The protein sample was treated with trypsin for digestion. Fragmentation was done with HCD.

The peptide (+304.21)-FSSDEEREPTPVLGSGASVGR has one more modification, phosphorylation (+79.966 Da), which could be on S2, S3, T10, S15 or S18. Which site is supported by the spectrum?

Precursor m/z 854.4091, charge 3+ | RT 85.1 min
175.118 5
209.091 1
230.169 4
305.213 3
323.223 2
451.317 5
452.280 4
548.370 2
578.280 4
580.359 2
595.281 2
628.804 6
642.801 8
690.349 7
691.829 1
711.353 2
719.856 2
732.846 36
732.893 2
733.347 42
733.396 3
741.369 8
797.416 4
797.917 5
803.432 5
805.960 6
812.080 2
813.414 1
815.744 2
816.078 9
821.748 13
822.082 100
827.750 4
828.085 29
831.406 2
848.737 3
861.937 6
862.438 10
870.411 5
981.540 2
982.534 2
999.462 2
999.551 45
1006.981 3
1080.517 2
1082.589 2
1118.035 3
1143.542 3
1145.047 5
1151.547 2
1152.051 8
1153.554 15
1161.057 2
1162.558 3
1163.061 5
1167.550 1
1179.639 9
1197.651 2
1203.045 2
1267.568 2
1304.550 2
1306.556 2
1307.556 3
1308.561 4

T10 fits y8 at 690.349, y9 at 803.432 and y11 at 999.551; the alternative, S15, fails to. b8++ at 642.801, b4 at 741.369 and b5 at 870.411 will fit T10 but will not fit S3. Compatible with b8++ at 642.801, b4 at 741.369 and b5 at 870.411: T10. Not compatible: S2. (+304.21)-FSSDEEREPT(+79.97)PVLGSGASVGR, with T10 as the site.

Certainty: 99%
Identified fragments: [(175.118, "y1"), (690.349, "y8"), (803.432, "y9"), (999.551, "y11"), (452.280, "b1"), (741.369, "b4"), (870.411, "b5"), (999.462, "b6"), (578.280, "b7++"), (642.801, "b8++"), (981.540, "y11-H2O"), (982.534, "y11-NH3"), (1082.589, "y12-H3PO4"), (1162.558, "y12-H2O"), (1179.639, "y13-H3PO4"), (732.893, "y15-H3PO4++"), (797.416, "y16-H3PO4++"), (861.937, "y17-H3PO4++"), (1267.568, "b8-NH3"), (732.846, "b10-H3PO4++"), (821.748, "precursor-H3PO4+++"), (848.737, "precursor-NH3+++"), (305.213, "whole tag"), (733.347, "b10-H3PO4++ isotope"), (733.396, "y15-H3PO4++ isotope"), (797.917, "y16-H3PO4++ isotope"), (862.438, "y17-H3PO4++ isotope")]